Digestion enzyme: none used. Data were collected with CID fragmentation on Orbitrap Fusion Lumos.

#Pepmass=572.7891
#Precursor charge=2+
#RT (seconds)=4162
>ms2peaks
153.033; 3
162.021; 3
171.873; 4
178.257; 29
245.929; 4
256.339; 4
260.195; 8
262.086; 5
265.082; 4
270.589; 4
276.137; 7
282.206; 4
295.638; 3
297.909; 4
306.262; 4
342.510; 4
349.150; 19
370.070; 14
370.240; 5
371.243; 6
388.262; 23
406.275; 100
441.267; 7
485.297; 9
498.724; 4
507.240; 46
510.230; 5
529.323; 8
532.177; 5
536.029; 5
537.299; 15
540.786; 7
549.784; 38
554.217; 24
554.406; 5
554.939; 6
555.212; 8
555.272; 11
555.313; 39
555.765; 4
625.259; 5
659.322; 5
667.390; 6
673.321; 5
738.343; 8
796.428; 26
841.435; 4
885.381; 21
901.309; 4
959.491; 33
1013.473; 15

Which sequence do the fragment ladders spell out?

Converting the precursor at m/z 572.7891 (2+) to neutral mass gives 1143.564 Da.

y ladder as read from the C-terminus, with water plus a proton (19.018) as the base:
y2 260.195: +241.177 = a gap (could be K + L/I, in either order)
y ion 667.390: +407.195 = a gap of unknown composition
y ion 796.428: +129.038 = E
y ion 959.491: +163.063 = Y
Step from the final y ion to the whole peptide (MH+): 185.08 = a gap (could be A + N, or G + Q, in either order)

The b-ion series, read from the N-terminus, with a start of 1.007 (one proton):
b ion 349.150: +348.143 = a gap of unknown composition
b ion 625.259: +276.109 = a gap (could be E + F, in either order)
b ion 738.343: +113.084 = L/I
b ion 885.381: +147.038 = M(+15.99)
b ion 1013.473: +128.092 = K
Delta (MH+ - H2O - last b): 113.09 = L/I

b 625.259 plus y 667.390 differs from the neutral mass plus two protons by 147.07 = F

Together the steps give [185.08 Da]YEFLM[Oxidation]KL, with each open stretch written as its mass. Mass does not tell L from I, so L stands for either.

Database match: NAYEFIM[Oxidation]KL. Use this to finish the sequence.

- NA: calculated 185.080, observed 185.08
Whole peptide: calculated 1143.563 Da, measured 1143.564.

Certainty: near certain, 99%
Fragment annotation: 260.195 is y2, 667.390 is y5, 796.428 is y6, 959.491 is y7, 349.150 is b3, 625.259 is b5, 738.343 is b6, 885.381 is b7, 1013.473 is b8, 507.240 is b8^2+, 498.724 is b8-NH3^2+, 540.786 is parent-CH4SO^2+